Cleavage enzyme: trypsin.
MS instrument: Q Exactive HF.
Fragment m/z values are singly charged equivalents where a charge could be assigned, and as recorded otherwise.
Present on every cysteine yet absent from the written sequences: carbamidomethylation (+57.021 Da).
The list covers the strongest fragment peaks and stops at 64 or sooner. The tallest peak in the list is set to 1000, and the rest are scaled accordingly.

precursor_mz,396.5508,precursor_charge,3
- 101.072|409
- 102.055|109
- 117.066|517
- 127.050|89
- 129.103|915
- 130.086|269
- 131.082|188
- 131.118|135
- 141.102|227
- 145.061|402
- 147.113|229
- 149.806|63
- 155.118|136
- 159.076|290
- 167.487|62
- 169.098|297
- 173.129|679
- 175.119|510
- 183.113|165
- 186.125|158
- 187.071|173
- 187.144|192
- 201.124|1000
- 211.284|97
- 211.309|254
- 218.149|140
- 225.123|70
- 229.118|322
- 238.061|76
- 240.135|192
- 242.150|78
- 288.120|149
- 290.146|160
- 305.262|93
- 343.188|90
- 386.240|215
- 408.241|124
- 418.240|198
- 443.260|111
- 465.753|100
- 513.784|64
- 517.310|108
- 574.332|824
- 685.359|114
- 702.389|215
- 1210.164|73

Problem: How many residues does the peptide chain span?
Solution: Number of residues: 11.

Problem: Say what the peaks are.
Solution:
175.119 y1
290.146 y2
418.240 y3
517.310 y4
574.332 y5
702.389 y6
408.241 y7^2
465.753 y8^2
145.061 b2
685.359 y6-NH3
343.188 y6-NH3^2
513.784 y9-NH3^2
127.050 b2-H2O
240.135 b3-H2O
117.066 a2
101.072 Q immonium

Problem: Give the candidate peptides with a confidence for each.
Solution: GSLDLQGVKDR
Match confidence: firm, 99%

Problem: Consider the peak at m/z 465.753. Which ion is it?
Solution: Assignment for m/z 465.753: y8^2, i.e. the last 8 residues (DLQGVKDR), charge 2+.

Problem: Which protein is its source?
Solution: Small ribosomal subunit protein uS12 (rpsL, Q0K609), residues 100 to 110.